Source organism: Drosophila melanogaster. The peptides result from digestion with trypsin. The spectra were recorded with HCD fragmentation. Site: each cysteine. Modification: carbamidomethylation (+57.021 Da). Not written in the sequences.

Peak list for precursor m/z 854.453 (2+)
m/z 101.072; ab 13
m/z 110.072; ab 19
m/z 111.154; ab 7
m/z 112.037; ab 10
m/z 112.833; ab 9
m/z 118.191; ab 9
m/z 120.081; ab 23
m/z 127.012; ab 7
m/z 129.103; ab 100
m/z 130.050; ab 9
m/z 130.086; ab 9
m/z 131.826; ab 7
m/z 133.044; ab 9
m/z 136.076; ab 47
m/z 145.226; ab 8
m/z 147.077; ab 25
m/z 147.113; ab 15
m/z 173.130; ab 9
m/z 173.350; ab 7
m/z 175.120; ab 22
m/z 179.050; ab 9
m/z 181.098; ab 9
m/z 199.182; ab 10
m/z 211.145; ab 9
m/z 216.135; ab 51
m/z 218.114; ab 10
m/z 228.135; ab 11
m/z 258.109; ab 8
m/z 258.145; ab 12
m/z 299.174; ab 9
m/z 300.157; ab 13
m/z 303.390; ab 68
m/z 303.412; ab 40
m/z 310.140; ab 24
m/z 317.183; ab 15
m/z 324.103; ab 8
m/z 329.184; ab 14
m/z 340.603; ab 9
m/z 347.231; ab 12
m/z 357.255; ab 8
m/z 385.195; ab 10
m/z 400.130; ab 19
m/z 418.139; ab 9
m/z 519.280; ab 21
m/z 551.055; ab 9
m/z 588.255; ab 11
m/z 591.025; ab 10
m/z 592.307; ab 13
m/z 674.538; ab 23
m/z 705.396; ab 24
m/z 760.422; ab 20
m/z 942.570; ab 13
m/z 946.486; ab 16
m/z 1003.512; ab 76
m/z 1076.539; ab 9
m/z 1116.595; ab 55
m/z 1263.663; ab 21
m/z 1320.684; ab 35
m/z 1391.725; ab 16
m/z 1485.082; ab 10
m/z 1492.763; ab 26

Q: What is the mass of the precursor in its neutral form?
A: The expression (m/z − 1.00728) × 2 evaluates to 1706.891 Da.

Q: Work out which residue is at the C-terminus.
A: K (lysine).

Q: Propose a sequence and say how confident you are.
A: SKTAGFIGADQLGDSLK, almost certain

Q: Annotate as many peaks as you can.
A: 101.072: Imm-Q, 120.081: Imm-F, 129.103: y1-H2O, 130.086: y1-NH3, 147.113: y1, 216.135: b2, 299.174: b3-H2O, 300.157: b3-NH3, 317.183: b3, 347.231: y3, 519.280: y5, 592.307: b6, 705.396: b7, 760.422: y7, 946.486: y9, 1003.512: y10, 1076.539: b11, 1116.595: y11, 1263.663: y12, 1320.684: y13, 1391.725: y14, 1492.763: y15

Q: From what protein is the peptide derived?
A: Malate dehydrogenase, mitochondrial (Mdh2, Q9VEB1), residues 75 to 91.

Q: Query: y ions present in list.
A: y1, y3, y5, y7, y9, y10, y11, y12, y13, y14 and y15.

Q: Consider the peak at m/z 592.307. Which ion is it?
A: m/z 592.307, ion b6, the first 6 residues (SKTAGF), charge 1+.